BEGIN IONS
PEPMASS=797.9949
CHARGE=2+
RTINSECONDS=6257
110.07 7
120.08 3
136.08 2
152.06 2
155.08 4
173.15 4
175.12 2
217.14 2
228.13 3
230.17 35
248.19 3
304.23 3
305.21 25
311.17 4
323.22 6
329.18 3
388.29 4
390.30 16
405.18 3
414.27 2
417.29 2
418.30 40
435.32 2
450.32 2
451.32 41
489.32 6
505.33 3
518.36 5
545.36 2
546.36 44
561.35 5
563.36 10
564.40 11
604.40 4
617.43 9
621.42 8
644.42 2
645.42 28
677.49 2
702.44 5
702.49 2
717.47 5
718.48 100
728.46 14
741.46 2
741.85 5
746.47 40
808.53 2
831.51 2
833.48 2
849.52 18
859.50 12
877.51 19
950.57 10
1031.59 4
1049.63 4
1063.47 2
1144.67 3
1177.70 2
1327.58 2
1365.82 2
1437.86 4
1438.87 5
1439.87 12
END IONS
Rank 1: (+304.21)-LQVTMPGIK(+304.21) (firm, 99%)
Formula: C60[13C]14H129N13[15N]4O18S
Precursor mass error: -1.3 ppm
Cleavages seen: 8 of 8
Peaks accounted for: 155.08 [int(PG)], 228.13 [int(QV)], 305.21 [intact tag], 311.17 [int(QVT-H2O)], 329.18 [int(QVT)], 390.30 [a1], 418.30 [b1], 451.32 [y1], 518.36 [a2], 546.36 [b2], 564.40 [y2], 604.40 [y3-NH3], 617.43 [a3], 621.42 [y3], 645.42 [b3], 718.48 [y4], 728.46 [b4-H2O], 746.47 [b4], 849.52 [y5], 859.50 [b5-H2O], 877.51 [b5], 950.57 [y6], 1031.59 [b7], 1049.63 [y7], 1144.67 [b8], 1177.70 [y8]

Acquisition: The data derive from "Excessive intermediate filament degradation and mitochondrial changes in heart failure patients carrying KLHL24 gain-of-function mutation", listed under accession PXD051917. The sample was prepared from Homo sapiens. The protein sample was treated with trypsin for digestion. Instrument: Orbitrap Exploris 480, HCD.